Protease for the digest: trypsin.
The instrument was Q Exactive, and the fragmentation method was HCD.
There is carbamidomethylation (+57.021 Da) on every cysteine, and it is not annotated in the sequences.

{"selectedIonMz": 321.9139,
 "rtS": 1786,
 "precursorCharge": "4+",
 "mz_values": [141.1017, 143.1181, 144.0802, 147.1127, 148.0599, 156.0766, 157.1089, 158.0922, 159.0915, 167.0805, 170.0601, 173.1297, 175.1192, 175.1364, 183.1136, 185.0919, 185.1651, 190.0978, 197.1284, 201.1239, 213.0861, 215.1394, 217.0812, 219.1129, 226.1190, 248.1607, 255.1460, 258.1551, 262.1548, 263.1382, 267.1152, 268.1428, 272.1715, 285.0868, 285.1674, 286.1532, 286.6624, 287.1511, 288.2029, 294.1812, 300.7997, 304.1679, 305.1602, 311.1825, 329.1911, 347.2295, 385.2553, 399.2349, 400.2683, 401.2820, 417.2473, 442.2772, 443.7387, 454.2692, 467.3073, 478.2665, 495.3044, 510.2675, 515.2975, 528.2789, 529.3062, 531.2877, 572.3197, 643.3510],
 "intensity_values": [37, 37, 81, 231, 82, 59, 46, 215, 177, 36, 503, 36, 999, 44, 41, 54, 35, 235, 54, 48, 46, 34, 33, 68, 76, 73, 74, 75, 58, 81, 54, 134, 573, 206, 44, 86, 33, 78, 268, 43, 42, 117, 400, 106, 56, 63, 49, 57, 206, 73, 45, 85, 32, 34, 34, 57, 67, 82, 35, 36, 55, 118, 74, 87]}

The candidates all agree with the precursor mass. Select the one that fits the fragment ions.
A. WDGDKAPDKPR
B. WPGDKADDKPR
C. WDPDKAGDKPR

Candidate C. Matches among the b and y ions: 5 for A, 5 for B and 9 for C.

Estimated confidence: confident
Fragment ions:
m/z 157.1089: y1-H2O+
m/z 158.0922: y1-NH3+
m/z 159.0915: immonium W
m/z 175.1192: y1+
m/z 255.1460: y2-NH3+
m/z 258.1551: y4++
m/z 272.1715: y2+
m/z 286.6624: y5++
m/z 400.2683: y3+
m/z 443.7387: y8++
m/z 515.2975: y4+
m/z 572.3197: y5+
m/z 643.3510: y6+